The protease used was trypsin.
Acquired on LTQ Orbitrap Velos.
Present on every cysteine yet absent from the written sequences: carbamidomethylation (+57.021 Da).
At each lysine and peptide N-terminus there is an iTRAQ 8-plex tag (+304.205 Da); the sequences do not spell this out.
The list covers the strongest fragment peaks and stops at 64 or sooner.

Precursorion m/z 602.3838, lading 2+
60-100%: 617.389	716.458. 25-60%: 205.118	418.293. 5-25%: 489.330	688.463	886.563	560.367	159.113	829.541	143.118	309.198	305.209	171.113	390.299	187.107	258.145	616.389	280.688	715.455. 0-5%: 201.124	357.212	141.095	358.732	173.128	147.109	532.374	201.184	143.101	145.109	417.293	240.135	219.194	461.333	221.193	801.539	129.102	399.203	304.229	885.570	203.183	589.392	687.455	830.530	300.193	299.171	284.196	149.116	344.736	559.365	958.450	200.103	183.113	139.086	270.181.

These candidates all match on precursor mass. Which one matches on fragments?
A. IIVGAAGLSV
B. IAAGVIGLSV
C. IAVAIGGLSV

The answer is B. For the b and y ions, the match counts are 4 for A, 8 for B and 5 for C.

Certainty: 99%
Peak identities: 143.118 internal IG-CO | 171.113 internal IG | 173.128 internal LS-CO | 183.113 internal LS-H2O | 187.107 y2-H2O | 200.103 internal AAG | 201.124 internal LS | 205.118 y2 | 240.135 internal GLS-H2O | 258.145 internal GLS | 270.181 internal GVI | 284.196 internal IGL | 299.171 internal AAGV | 300.193 y3-H2O | 305.209 tag ion | 357.212 y4-H2O | 390.299 a1 | 418.293 b1 | 461.333 a2 | 489.330 b2 | 532.374 a3 | 560.367 b3 | 589.392 a4 | 617.389 b4 | 688.463 a5 | 716.458 b5 | 829.541 b6 | 886.563 b7